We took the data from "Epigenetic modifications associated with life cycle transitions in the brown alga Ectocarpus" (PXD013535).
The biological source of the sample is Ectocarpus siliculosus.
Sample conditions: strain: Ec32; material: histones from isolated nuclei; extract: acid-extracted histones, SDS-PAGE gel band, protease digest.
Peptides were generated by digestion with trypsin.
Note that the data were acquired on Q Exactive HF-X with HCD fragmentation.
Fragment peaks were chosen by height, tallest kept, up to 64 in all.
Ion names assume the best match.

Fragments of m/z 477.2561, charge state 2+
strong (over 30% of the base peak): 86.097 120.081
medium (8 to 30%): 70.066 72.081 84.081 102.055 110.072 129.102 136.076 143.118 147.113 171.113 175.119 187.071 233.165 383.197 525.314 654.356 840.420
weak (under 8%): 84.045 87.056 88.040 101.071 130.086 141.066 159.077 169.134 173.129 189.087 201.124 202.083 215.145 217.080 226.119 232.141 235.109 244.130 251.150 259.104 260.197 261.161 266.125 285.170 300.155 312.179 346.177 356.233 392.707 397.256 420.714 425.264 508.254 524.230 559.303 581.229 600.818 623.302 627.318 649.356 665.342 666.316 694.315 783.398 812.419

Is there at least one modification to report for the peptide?
No modifications to list.

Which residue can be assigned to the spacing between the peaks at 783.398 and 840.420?
The two peaks differ by 57.022; this matches glycine (G), residue mass 57.021.

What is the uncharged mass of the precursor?
The value is 952.498 Da, the product of (m/z − 1.00728) and 2.

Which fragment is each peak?
147.11 y1 +K | 260.20 y2 +I | 397.26 y3 +H | 525.31 y5 +GA | 654.36 y6 +E | 783.40 y7 +E | 840.42 y8 +G | 420.71 y8²⁺ | 171.11 b2 +LG | 300.16 b3 +E | 694.32 b7 | 129.10 y1-H2O | 130.09 y1-NH3 | 383.20 y7-H2O²⁺ | 143.12 a2 | 666.32 a7 | 159.08 internal-GE-CO | 187.07 internal-GE | 251.15 internal-HI | 266.13 internal-GAH | 84.05 immonium E-H2O | 84.08 immonium K-NH3 | 86.10 immonium L/I | 102.06 immonium E | 110.07 immonium H

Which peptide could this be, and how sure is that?
LGEEGAHIK
P(correct): 99%

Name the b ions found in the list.
b2, b3 and b7.

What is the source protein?
Pyruvate kinase (Esi_0349_0012, D7FYR2), residues 231 to 239.

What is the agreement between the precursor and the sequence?
theoretical_mz=477.2562; error=-0.2 ppm.

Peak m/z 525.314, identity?
m/z 525.314 is y5: the last 5 residues (GAHIK), charge 1+.